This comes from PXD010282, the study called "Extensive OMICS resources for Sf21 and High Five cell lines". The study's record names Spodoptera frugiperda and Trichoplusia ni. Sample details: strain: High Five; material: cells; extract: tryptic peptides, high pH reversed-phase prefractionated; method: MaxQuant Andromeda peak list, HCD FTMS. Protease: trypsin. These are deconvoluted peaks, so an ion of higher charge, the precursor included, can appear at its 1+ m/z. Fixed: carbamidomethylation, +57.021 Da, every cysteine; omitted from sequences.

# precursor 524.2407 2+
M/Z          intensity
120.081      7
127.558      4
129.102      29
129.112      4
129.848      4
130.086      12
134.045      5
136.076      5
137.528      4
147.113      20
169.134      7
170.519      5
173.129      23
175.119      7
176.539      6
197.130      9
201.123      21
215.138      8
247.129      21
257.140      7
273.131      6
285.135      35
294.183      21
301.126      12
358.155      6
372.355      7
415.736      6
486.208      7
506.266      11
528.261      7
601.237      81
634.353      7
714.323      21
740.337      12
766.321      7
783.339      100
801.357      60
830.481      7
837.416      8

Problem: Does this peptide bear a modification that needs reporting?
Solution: None to report.

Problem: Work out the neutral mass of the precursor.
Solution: The expression (m/z − 1.00728) × 2 evaluates to 1046.467 Da.

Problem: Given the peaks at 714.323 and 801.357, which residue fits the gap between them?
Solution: The gap amounts to 87.034; the matching residue is serine (S) at residue mass 87.032.

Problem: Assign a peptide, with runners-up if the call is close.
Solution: HFSNDLSID
Confidence in the match: 99%
Not ruled out: none

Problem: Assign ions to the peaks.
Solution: 120.08 = immonium F | 134.05 = y1 | 173.13 = internal LS-CO | 201.12 = internal LS | 247.13 = y2 | 257.14 = a2 | 285.14 = b2 | 301.13 = b5^2+ | 486.21 = b4 | 601.24 = b5 | 714.32 = b6 | 783.34 = b7-H2O | 801.36 = b7